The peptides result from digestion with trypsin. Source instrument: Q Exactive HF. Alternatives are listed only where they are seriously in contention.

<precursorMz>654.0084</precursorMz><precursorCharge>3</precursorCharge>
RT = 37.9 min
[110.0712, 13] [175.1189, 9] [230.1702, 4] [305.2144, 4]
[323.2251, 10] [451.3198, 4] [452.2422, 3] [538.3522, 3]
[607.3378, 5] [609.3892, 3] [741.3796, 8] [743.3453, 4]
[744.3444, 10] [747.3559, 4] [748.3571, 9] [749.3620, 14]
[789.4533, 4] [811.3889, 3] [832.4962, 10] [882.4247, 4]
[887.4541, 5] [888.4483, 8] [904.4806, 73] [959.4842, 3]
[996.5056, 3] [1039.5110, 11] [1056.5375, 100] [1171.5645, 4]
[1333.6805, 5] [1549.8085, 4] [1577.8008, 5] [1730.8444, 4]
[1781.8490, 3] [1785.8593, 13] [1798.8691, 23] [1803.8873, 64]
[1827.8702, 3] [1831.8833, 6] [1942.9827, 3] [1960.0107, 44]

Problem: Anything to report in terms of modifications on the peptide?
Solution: Yes. Reportable: a TMTpro tag on the N-terminus.

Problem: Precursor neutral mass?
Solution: Mass (neutral) 1959.003 Da, computed as (m/z − 1.00728) × 3.

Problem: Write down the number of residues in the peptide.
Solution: The peptide has 16 residues.

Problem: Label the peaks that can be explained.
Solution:
ion	m/z
y1 +R	175.1189
y7	741.3796
y8 +F	888.4483
y9 +A	959.4842
y10 +P	1056.5375
y11 +D	1171.5645
b5	789.4533
b6 +D	904.4806
b11	1333.6805
b13 +PF	1577.8008
y10-NH3	1039.5110
b6-NH3	887.4541
a13	1549.8085
parent	1960.0107
H immonium	110.0712
tag ion	305.2144

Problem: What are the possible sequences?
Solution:
  [+304.2071]-GGVRDDPAFGGPFHAR | almost certain

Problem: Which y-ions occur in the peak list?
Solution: y1, y7, y8, y9, y10 and y11.